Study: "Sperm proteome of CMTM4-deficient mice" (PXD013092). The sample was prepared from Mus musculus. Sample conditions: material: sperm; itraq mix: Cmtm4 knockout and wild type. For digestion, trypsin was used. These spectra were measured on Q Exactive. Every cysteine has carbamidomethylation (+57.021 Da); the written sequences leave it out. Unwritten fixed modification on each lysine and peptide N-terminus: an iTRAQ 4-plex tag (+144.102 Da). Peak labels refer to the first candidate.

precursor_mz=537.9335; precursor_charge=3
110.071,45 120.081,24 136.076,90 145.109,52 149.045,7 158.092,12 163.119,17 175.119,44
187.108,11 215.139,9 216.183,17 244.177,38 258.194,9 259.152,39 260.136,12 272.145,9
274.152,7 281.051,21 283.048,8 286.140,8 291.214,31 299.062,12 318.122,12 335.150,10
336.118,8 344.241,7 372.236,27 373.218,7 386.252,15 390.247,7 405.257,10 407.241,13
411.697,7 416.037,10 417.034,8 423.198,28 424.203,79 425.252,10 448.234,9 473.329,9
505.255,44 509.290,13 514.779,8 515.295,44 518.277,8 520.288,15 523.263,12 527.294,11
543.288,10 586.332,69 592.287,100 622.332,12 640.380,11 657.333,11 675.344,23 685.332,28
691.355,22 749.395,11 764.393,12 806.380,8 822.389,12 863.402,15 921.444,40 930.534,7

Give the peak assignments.
175.119 y1 +R, 335.150 y2 +C, 448.234 y3 +L, 505.255 y4 +G, 592.287 y5 +S, 691.355 y6 +V, 806.380 y7 +D, 863.402 y8 +G, 258.194 b1 +I, 386.252 b2 +Q, 515.295 b3 +E, 586.332 b4 +A, 749.395 b5 +Y, 921.444 b7 +GD, 158.092 y1-17, 318.122 y2-17, 423.198 y8-18(2+), 187.108 int. VS, 336.118 int. YGD, 136.076 Imm-Y, 145.109 cleaved tag

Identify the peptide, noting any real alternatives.
IQEAYGDVSGLCR
Reliability: 99%

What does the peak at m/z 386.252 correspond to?
At m/z 386.252: b2, corresponding to the first 2 residues (IQ), charge 1+.